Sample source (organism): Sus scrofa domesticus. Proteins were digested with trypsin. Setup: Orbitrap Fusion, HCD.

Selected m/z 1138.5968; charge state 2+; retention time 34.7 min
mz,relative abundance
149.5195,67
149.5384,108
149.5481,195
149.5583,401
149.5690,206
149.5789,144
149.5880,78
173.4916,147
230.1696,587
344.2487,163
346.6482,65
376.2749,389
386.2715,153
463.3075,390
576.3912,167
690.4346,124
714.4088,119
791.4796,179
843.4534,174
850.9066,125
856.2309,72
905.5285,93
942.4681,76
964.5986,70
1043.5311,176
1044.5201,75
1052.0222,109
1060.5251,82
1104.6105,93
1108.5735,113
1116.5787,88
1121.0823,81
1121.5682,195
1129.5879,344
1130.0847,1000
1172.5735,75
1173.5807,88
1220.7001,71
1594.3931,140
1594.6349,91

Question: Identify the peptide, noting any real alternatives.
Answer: (+229.16)-RQAEEAEEQANTNLSK(+229.16)
How sure: 99%

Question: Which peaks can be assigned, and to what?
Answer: 1130.08 (p-17^2+), 230.17 (cleaved tag), 463.31 (y2), 376.27 (y1), 1129.59 (p-18^2+), 791.48 (y5), 1043.53 (b7), 843.45 (b5), 576.39 (y3), 386.27 (b1), 850.91 (b13^2+), 690.43 (y4), 714.41 (b4), 905.53 (y6), 1104.61 (y8), 1173.58 (b8 13C), 1172.57 (b8)

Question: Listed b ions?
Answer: b1, b4, b5, b7, b8 and b13.